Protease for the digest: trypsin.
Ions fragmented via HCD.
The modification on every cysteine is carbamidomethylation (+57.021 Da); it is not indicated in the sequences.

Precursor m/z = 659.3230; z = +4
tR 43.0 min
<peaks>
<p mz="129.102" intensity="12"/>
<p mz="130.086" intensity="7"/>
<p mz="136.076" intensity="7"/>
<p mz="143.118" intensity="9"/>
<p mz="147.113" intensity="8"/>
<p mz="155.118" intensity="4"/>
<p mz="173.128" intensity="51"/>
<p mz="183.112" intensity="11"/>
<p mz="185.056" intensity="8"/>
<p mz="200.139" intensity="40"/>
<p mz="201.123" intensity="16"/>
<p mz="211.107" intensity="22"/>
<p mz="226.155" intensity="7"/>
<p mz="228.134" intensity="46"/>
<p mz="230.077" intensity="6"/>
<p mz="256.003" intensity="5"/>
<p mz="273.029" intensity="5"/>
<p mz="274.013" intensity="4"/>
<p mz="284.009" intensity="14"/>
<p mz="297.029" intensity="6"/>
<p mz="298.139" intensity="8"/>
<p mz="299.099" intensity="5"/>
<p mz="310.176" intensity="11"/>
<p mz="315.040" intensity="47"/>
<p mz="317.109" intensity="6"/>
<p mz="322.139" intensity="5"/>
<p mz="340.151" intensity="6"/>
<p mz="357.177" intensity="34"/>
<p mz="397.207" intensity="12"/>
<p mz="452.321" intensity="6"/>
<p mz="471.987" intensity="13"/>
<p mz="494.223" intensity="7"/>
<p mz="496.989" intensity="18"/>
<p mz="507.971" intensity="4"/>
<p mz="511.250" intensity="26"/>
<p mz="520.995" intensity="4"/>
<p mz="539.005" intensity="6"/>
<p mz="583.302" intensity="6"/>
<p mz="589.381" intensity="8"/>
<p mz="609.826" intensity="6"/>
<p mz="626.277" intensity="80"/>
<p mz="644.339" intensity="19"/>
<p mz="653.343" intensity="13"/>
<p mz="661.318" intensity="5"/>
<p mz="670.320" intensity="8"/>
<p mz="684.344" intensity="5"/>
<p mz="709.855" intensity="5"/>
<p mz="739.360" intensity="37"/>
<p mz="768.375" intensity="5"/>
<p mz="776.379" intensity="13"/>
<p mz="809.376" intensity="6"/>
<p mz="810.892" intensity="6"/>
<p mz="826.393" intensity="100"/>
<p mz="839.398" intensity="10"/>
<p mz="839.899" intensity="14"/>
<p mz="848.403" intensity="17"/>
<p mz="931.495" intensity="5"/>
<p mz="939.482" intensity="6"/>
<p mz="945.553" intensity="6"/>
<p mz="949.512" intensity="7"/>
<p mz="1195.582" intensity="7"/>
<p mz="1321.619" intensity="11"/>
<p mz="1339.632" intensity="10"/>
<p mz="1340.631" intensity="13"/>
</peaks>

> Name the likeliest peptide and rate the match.
NLEPKIIHGSESMDSGISLDNSYK
Match confidence: 0.99

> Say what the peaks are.
147.113 [y1] | 310.176 [y2] | 397.207 [y3] | 511.250 [y4] | 626.277 [y5] | 739.360 [y6] | 826.393 [y7] | 939.482 [y8] | 228.134 [b2] | 357.177 [b3] | 945.553 [b8] | 609.826 [b11++] | 653.343 [b12++] | 776.379 [b14++] | 848.403 [b16++] | 129.102 [y1-H2O] | 130.086 [y1-NH3] | 494.223 [y4-NH3] | 211.107 [b2-NH3] | 340.151 [b3-NH3] | 644.339 [b12-H2O++] | 709.855 [b13-H2O++] | 810.892 [b15-H2O++] | 839.398 [b16-H2O++] | 200.139 [a2] | 173.128 [internal-IS-CO] | 183.112 [internal-IS-H2O] | 201.123 [internal-IS] | 226.155 [internal-PK] | 230.077 [internal-DN] | 299.099 [internal-DNS-H2O] | 317.109 [internal-DNS] | 452.321 [internal-PKII] | 589.381 [internal-PKIIH] | 136.076 [imm. Y] | 839.899 [b16-H2O++ 13C]